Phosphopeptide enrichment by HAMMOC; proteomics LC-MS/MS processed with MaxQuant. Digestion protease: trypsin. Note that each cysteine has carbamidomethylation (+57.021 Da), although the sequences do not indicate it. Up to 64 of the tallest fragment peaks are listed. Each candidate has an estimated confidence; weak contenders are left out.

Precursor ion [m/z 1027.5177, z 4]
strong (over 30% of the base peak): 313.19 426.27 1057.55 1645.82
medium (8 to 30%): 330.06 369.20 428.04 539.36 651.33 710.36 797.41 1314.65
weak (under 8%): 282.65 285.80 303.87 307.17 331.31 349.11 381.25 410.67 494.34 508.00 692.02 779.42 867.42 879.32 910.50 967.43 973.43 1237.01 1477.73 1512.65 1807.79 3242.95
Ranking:
1. LAQLLPESYYQQAATEITLEQAPAYAADFLSNNIHGR: good, 90%
PTMs: none
Elemental formula: C184H280N48O59
Calculated mass: 4106.0385 Da
Precursor error: +0.8 ppm
Share of listed intensity explained: 66%
Backbone bonds with an ion: 11 of 36
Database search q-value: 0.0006
Assigned peaks: 369.20 (y3 +HGR); 710.36 (y6 +NNI); 797.41 (y7 +S); 910.50 (y8 +L); 1057.55 (y9 +F); 1314.65 (y12 +AAD); 1477.73 (y13 +Y); 1645.82 (y15 +PA); 313.19 (b3 +LAQ); 426.27 (b4 +L); 539.36 (b5 +L)